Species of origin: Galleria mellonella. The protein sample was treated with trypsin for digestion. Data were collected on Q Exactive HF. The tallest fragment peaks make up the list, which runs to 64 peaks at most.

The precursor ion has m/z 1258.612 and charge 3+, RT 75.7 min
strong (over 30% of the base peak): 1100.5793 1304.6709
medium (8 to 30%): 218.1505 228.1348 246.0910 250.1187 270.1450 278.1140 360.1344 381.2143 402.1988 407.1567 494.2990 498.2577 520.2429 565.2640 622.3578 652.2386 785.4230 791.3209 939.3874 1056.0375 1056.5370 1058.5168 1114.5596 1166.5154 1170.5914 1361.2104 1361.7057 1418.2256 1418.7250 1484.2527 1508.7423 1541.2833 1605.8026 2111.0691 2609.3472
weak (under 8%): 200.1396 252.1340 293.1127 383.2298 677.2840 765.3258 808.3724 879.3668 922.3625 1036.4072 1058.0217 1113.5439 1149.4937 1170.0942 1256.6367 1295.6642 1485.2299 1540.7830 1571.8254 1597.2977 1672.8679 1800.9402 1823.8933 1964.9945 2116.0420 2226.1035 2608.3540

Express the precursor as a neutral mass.
By the relation M = (m/z − 1.00728) × 3, M is 3772.814 Da.

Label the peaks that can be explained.
218.15 y2, 381.21 y3, 494.30 y4, 622.36 y5, 785.42 y6, 1100.58 y9, 1571.83 y13, 1672.87 y14, 1800.94 y15, 2111.07 y17, 1056.04 y17^2, 2226.10 y18, 1113.54 y18^2, 1170.09 y19^2, 1304.67 y22^2, 1361.21 y23^2, 1418.23 y24^2, 1540.78 y26^2, 402.20 b4, 565.26 b5, 939.39 b8, 1166.52 b10, 200.14 y2-H2O, 1295.66 y22-H2O^2, 270.15 b3-H2O, 677.28 b6-NH3, 791.32 b7-NH3, 922.36 b8-NH3, 1036.41 b9-NH3, 1149.49 b10-NH3, 228.13 IN internal, 246.09 NM internal, 250.12 NY-CO internal, 278.11 NY internal, 293.11 YE internal, 360.13 NMN internal, 383.23 IPTA internal, 407.16 NYE internal, 498.26 PTALD internal, 520.24 INYE internal, 1056.54 y17^2 isotope, 1170.59 y19^2 isotope, 1361.71 y23^2 isotope, 1418.73 y24^2 isotope, 1541.28 y26^2 isotope

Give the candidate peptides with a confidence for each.
SSINYENMNIPTALDFYQTSLRDPAFYQLYAK
Match probability: 99%

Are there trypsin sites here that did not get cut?
Missed cleavage count: 1; located after R22.